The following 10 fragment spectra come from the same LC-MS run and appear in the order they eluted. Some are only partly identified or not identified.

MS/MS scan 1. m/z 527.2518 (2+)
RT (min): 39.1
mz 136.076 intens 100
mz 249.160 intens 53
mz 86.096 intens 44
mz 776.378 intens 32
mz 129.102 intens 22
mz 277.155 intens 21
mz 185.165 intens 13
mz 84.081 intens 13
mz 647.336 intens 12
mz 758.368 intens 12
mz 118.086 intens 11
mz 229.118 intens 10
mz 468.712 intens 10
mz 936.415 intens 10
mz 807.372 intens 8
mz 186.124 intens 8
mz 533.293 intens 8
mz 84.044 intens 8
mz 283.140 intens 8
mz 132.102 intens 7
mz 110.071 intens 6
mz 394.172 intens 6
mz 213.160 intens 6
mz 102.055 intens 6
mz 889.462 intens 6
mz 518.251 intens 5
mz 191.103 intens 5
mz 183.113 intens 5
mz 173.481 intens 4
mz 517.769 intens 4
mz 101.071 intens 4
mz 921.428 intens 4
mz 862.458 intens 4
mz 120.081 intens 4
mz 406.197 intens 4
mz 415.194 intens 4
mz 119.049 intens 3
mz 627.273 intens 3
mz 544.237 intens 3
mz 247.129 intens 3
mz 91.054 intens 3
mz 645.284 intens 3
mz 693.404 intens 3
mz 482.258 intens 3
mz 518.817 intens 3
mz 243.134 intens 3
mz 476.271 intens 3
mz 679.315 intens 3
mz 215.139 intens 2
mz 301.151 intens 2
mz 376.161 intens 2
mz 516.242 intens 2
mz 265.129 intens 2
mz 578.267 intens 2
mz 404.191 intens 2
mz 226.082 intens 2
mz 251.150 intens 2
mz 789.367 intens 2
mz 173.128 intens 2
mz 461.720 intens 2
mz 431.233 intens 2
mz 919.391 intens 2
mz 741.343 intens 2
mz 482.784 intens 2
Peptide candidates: no confident match

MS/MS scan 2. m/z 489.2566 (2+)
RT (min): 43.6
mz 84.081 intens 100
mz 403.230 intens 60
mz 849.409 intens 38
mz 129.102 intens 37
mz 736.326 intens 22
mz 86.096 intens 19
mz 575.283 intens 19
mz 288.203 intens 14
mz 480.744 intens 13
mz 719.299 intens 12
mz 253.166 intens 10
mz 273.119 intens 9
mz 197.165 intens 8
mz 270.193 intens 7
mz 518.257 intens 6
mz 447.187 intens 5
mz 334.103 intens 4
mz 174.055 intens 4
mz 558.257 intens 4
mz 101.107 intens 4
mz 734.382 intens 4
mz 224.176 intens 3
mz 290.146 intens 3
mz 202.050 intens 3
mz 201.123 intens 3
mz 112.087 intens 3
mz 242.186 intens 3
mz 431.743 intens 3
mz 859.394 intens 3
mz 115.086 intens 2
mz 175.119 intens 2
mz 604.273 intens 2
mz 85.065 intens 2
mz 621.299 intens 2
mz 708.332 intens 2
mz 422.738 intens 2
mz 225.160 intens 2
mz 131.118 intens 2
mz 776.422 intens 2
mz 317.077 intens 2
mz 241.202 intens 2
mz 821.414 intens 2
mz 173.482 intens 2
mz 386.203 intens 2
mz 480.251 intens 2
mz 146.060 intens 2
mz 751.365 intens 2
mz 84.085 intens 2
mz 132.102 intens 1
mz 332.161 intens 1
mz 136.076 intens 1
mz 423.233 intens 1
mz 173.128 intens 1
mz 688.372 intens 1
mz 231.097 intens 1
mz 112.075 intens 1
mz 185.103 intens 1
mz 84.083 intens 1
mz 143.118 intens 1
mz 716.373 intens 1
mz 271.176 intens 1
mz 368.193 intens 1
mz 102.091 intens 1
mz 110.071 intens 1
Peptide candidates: unknown

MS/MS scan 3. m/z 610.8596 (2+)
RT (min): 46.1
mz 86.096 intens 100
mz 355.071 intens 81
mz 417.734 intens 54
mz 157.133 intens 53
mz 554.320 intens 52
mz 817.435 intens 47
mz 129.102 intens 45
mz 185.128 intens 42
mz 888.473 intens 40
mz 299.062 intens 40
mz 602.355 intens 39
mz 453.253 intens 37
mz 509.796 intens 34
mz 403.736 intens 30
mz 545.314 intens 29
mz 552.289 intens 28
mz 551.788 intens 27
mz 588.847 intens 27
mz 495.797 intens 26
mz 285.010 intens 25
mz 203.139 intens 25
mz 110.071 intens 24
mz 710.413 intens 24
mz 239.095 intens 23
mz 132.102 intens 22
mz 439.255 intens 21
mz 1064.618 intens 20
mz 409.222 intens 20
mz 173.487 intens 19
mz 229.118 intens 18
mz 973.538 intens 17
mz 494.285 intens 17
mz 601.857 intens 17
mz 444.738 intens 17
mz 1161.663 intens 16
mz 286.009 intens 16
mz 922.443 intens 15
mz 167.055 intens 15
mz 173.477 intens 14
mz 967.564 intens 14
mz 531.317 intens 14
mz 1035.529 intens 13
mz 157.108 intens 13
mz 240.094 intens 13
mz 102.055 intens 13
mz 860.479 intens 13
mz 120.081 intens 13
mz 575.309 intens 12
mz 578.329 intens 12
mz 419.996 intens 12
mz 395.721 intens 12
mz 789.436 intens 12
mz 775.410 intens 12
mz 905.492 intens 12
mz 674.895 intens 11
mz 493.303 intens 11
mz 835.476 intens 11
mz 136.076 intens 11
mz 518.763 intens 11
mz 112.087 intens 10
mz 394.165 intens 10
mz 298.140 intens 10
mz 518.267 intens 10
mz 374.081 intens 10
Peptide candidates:
1. RPRTPPEAIAL (98%)
Precursor mass error: +0.8 ppm | Protein match: Glycogen synthase kinase-3 beta (GSK3B, P49841)
Matched peaks: immonium L/I = 86.096 | immonium E = 102.055 | immonium R-NH3 = 112.087 | y1 = 132.102 | y2-H2O = 185.128 | y2 = 203.139 | PEA internal = 298.140 | b7-NH3²⁺ = 409.222 | b7²⁺ = 417.734 | b8-NH3²⁺ = 444.738 | b8²⁺ = 453.253 | b4-H2O = 493.303 | b4-NH3 = 494.285 | b9²⁺ = 509.796 | b10²⁺ = 545.314 | precursor-H2O²⁺ = 601.857 | precursor-NH3²⁺ = 602.355 | y7 = 710.413 | b7-NH3 = 817.435 | b8-NH3 = 888.473 | b8 = 905.492 | y9 = 967.564 | y10 = 1064.618

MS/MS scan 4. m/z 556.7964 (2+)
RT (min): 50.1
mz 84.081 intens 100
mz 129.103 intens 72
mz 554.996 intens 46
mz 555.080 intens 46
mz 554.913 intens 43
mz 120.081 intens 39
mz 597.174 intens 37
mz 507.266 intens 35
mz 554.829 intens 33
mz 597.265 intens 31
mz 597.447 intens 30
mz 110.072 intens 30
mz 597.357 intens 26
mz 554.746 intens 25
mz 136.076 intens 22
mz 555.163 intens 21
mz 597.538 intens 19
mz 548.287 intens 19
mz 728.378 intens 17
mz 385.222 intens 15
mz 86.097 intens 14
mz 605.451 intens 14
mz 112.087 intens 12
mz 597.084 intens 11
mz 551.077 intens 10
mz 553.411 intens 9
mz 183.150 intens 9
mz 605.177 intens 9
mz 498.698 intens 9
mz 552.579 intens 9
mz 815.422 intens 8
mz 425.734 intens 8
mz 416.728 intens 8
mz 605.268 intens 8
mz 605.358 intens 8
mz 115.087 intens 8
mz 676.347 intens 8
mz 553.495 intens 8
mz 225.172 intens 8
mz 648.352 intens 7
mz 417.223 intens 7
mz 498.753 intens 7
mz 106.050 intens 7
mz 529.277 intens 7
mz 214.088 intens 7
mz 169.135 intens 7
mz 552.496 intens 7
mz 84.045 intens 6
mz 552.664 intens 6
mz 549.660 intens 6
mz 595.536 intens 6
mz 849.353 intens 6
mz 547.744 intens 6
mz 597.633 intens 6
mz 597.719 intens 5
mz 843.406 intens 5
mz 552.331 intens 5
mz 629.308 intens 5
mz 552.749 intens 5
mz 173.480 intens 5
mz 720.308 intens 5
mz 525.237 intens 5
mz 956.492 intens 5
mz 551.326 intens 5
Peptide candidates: unknown

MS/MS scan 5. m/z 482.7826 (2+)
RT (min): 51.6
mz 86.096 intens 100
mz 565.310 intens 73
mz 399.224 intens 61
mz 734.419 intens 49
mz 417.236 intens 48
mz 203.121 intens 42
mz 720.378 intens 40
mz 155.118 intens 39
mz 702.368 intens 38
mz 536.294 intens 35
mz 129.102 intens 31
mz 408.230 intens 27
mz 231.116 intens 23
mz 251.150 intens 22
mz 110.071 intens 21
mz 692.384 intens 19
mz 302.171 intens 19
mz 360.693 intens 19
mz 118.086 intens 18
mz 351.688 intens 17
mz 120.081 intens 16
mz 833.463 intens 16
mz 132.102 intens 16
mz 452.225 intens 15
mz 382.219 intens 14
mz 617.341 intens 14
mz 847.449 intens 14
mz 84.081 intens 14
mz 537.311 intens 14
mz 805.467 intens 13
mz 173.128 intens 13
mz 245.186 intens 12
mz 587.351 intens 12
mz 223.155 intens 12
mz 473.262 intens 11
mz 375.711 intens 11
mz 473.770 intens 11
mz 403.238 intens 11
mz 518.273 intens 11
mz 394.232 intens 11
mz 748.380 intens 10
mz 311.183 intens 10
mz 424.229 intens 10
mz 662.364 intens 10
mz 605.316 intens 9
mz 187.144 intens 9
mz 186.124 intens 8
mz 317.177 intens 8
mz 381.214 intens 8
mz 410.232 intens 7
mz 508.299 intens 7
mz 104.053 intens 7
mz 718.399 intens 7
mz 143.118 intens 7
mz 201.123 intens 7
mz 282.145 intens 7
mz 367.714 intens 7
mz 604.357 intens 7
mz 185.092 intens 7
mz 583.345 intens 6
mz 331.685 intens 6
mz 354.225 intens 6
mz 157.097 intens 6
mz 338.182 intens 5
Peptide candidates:
1. GPRAPGPSLL (90%)
Precursor mass error: +0.5 ppm | Protein match: Nucleoside diphosphate kinase, mitochondrial (NME4, O00746)
Matched peaks: immonium L/I = 86.096 | y1 = 132.102 | y2 = 245.186 | b3 = 311.183 | b7²⁺ = 317.177 | b8-H2O²⁺ = 351.688 | a4 = 354.225 | b8²⁺ = 360.693 | b4 = 382.219 | b9-H2O²⁺ = 408.230 | b9²⁺ = 417.236 | a6 = 508.299 | b6 = 536.294 | y6 = 583.345 | a8 = 692.384 | b8-H2O = 702.368 | b8 = 720.378 | a9 = 805.467 | b9 = 833.463

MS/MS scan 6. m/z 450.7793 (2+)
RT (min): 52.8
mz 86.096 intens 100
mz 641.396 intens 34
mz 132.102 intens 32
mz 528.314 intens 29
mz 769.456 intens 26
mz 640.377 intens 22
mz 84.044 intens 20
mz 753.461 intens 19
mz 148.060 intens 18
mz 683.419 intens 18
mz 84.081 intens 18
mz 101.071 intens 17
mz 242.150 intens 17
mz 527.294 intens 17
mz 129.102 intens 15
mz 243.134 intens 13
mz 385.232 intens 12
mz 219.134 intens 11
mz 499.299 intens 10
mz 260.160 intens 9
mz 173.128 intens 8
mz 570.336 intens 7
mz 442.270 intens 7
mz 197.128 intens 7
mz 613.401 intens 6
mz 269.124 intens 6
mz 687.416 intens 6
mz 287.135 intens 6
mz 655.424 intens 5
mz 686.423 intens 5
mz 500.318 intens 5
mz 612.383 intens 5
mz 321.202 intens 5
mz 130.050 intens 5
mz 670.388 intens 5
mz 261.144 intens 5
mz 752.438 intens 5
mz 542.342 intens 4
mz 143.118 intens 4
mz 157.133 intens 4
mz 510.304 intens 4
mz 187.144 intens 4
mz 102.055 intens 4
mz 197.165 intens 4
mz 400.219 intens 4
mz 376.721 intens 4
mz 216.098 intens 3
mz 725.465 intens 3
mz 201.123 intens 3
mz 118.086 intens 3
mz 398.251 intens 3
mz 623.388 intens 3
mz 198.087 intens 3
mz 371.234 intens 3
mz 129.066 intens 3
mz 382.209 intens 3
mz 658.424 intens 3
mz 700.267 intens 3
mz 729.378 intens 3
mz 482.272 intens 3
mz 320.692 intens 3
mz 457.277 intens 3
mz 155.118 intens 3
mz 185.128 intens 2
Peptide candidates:
1. KIGGTAIQL (85%)
Precursor mass error: +0.0 ppm | Protein match: Nucleoporin NUP188 (NUP188, Q5SRE5)
Matched peaks: immonium Q-NH3 = 84.044 | immonium K-NH3 = 84.081 | immonium L/I = 86.096 | immonium Q = 101.071 | y1 = 132.102 | AI-CO internal = 157.133 | AI internal = 185.128 | GGT-H2O internal = 198.087 | GGT internal = 216.098 | y2-H2O = 242.150 | y2-NH3 = 243.134 | y2 = 260.160 | GGTA internal = 287.135 | b7²⁺ = 321.202 | b8-NH3²⁺ = 376.721 | b8²⁺ = 385.232 | precursor-NH3²⁺ = 442.270 | b5 = 457.277 | a6 = 500.318 | b6-H2O = 510.304 | b6 = 528.314 | a7 = 613.401 | b7-H2O = 623.388 | b7 = 641.396 | b8 = 769.456

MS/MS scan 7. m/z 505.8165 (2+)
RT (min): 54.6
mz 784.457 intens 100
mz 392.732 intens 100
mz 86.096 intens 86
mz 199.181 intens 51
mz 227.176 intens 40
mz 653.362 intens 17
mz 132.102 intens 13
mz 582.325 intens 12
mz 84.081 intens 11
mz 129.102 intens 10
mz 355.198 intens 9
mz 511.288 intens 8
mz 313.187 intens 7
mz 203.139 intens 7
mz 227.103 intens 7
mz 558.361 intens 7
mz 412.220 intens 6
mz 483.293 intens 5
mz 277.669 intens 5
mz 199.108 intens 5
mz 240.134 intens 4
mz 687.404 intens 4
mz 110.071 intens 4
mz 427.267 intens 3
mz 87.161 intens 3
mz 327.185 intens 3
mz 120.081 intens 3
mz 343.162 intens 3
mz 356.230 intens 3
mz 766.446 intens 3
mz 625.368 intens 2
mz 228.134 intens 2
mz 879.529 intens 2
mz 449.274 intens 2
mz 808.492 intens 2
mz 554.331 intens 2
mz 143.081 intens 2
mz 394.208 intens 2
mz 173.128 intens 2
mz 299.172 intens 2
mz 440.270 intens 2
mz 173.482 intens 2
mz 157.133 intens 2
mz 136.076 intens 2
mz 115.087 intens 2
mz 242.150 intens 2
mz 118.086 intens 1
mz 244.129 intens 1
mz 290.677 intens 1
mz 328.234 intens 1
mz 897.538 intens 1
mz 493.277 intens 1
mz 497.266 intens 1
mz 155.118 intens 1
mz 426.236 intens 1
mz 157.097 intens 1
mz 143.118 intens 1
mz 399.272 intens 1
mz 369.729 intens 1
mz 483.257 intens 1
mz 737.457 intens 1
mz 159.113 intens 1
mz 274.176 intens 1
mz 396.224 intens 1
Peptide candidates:
1. ILPEKGVAAL (95%)
Precursor mass error: +1.3 ppm | Protein match: Tripartite motif-containing protein 2 (TRIM2, Q9C040)
Matched peaks: immonium K-NH3 = 84.081 | immonium L/I = 86.096 | AA-CO internal = 115.087 | GV-CO internal = 129.102 | y1 = 132.102 | AA internal = 143.081 | GV internal = 157.097 | PE-CO internal = 199.108 | a2 = 199.181 | y2 = 203.139 | PE internal = 227.103 | b2 = 227.176 | GVA internal = 228.134 | VAA internal = 242.150 | y3 = 274.176 | GVAA internal = 299.172 | PEK internal = 355.198 | KGVA internal = 356.230 | y8²⁺ = 392.732 | PEKG internal = 412.220 | b9²⁺ = 440.270 | y9²⁺ = 449.274 | PEKGV internal = 511.288 | y6 = 558.361 | PEKGVA internal = 582.325 | y7 = 687.404 | b7 = 737.457 | y8-H2O = 766.446 | y8 = 784.457 | b8 = 808.492 | b9 = 879.529 | y9 = 897.538

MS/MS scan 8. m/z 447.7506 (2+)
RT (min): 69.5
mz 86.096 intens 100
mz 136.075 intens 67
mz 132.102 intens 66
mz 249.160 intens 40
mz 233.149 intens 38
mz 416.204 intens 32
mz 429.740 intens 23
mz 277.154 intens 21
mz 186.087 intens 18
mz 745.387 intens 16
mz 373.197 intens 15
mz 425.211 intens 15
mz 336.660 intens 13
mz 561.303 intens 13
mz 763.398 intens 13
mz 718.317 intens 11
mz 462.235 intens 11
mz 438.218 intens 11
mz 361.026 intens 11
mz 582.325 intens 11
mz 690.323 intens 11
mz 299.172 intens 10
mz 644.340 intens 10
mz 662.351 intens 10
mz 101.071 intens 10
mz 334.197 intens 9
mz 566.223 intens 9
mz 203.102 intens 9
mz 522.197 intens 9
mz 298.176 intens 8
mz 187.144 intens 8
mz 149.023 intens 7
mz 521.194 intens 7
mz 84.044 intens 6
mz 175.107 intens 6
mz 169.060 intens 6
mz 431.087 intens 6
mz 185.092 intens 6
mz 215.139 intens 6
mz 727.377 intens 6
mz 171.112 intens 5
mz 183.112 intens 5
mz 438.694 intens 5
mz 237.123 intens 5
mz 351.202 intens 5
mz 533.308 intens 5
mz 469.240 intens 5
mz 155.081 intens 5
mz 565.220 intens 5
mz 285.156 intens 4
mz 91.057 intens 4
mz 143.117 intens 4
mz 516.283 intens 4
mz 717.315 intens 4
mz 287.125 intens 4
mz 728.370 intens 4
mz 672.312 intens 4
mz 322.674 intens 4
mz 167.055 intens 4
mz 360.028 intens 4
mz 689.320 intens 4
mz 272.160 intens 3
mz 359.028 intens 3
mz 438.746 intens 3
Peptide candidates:
1. YLGQVTTI (85%)
Precursor mass error: +0.9 ppm | Protein match: SUMO-activating enzyme subunit 2 (UBA2, Q9UBT2)
Matched peaks: immonium Q-NH3 = 84.044 | immonium L/I = 86.096 | immonium Q = 101.071 | y1 = 132.102 | immonium Y = 136.075 | LG-CO internal = 143.117 | LG internal = 171.112 | TT-CO internal = 175.107 | TT-H2O internal = 185.092 | GQ internal = 186.087 | TT internal = 203.102 | y2-H2O = 215.139 | y2 = 233.149 | a2 = 249.160 | b2 = 277.154 | GQV internal = 285.156 | LGQ internal = 299.172 | y3 = 334.197 | precursor-H2O²⁺ = 438.746 | b4 = 462.235 | a5 = 533.308 | b5 = 561.303 | b6-H2O = 644.340 | b6 = 662.351 | b7-H2O = 745.387 | b7 = 763.398

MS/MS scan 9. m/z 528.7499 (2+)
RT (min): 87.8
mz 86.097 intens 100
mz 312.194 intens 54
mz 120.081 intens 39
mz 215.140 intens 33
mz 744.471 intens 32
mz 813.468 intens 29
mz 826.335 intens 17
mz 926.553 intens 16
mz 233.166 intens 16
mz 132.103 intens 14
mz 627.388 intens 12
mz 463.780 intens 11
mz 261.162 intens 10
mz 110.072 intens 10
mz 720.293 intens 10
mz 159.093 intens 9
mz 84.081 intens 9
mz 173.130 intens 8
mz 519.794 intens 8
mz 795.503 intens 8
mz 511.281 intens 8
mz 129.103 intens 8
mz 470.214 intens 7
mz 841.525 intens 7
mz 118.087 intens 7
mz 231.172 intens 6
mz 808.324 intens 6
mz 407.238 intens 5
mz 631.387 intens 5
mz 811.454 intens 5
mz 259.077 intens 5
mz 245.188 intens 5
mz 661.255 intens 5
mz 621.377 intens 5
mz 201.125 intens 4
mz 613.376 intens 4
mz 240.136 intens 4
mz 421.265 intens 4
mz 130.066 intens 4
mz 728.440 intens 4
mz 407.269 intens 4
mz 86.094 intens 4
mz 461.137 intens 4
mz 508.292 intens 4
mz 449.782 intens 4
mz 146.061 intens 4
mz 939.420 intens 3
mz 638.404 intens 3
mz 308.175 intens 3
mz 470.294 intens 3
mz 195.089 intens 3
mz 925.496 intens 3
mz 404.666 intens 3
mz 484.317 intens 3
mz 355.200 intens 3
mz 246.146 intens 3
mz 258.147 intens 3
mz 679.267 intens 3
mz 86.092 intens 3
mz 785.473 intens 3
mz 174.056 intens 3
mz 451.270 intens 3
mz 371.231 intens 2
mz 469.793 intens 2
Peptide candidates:
1. EM(ox)SDVTFLV (65%)
Matched peaks: immonium L/I = 86.097 | y1 = 118.087 | immonium F = 120.081 | y2 = 231.172 | b2-H2O = 259.077 | b4-H2O = 461.137 | b6-H2O = 661.255 | b6 = 679.267 | b7-H2O = 808.324 | b7 = 826.335 | b8 = 939.420
Further peaks fit a co-eluting peptide: FLEKLLPPV, 2+, precursor 528.33. Ions: y2 = 215.140 | b2 = 261.162 | y3 = 312.194 | b5 = 631.387 | b6 = 744.471 | y7 = 795.503 | b7 = 841.525

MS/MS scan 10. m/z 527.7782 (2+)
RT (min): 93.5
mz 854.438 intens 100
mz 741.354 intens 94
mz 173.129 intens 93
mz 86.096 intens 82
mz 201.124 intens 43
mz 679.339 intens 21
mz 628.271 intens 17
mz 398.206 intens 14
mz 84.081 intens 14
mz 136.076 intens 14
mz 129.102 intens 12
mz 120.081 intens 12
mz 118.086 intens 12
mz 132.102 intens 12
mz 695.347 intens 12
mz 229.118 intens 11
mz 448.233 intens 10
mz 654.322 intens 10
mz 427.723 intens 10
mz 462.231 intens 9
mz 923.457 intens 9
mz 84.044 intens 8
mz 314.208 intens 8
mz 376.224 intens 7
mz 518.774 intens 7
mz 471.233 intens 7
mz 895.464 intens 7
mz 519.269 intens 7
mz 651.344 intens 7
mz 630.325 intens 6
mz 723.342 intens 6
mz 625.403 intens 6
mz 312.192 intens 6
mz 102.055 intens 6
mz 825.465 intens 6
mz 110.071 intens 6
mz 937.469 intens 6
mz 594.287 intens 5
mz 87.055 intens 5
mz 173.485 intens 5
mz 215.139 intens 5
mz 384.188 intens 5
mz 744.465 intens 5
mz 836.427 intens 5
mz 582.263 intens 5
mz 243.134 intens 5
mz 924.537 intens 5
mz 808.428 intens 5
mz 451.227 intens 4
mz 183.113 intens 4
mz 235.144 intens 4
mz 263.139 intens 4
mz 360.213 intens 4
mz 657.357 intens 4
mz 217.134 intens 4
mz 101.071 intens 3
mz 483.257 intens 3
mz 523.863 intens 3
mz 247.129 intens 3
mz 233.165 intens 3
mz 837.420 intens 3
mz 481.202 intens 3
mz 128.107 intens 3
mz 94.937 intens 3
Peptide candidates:
1. YVSTMILEV (80%)
Matched peaks: immonium E-H2O = 84.044 | immonium L/I = 86.096 | immonium E = 102.055 | y1 = 118.086 | immonium Y = 136.076 | y2-H2O = 229.118 | a2 = 235.144 | y2 = 247.129 | b2 = 263.139 | y3 = 360.213 | precursor-H2O²⁺ = 518.774 | precursor-NH3²⁺ = 519.269 | b5 = 582.263 | b6 = 695.347 | b7 = 808.428 | b8 = 937.469

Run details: The sample material stems from Homo sapiens. Experimental condition: run type: fraction series; strain: SK-N-MC expressing HLA-A*02:01; material: cells; health: Ewing sarcoma; treatment: interferon gamma; dose: 100 IU/mL; time: 24 h; extract: HLA class I peptides (bb7.2 immunoprecipitation); fraction: 9. No protease was used to prepare these peptides. Instrument: Orbitrap Fusion, HCD.